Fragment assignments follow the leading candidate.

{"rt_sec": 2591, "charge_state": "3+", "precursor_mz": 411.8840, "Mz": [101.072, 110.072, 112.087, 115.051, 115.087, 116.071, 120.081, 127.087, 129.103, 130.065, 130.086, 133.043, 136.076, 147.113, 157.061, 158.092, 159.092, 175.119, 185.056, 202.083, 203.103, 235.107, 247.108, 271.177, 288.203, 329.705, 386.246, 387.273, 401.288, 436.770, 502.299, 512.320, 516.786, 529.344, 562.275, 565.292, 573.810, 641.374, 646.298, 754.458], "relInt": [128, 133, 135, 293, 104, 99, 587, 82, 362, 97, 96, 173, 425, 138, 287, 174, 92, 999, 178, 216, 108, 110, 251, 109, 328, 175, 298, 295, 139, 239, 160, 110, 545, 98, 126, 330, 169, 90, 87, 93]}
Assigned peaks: y1 +R 175.12, y2 +L 288.20, y3 +V 387.27, y4 +D 502.30, y5++ +R 329.71, y6++ +L 386.25, y7++ +T 436.77, y8++ +C[+57.0215] 516.79, y9++ +N 573.81, b2 +SN 202.08, y1-NH3 158.09, y2-NH3 271.18, y5-NH3 641.37, y6-NH3 754.46, y9-NH3++ 565.29, b2-NH3 185.06, Imm-R-NH3 112.09, Imm-C(cam) 133.04
Candidates: {"SNC[+57.0215]TLRDVLR": "99%"}
Mods: carbamidomethylation on C3 | Theoretical neutral mass: 1232.6296 Da | Error: +0.5 ppm | Share of listed intensity explained: 54% | Bond coverage: 9 of 9 | Protein's organism: Homo sapiens

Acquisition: Sampled organism(s): Homo sapiens. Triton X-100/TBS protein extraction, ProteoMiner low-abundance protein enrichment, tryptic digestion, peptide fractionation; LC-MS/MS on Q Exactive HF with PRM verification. The protease here was trypsin. Fragmentation type: HCD.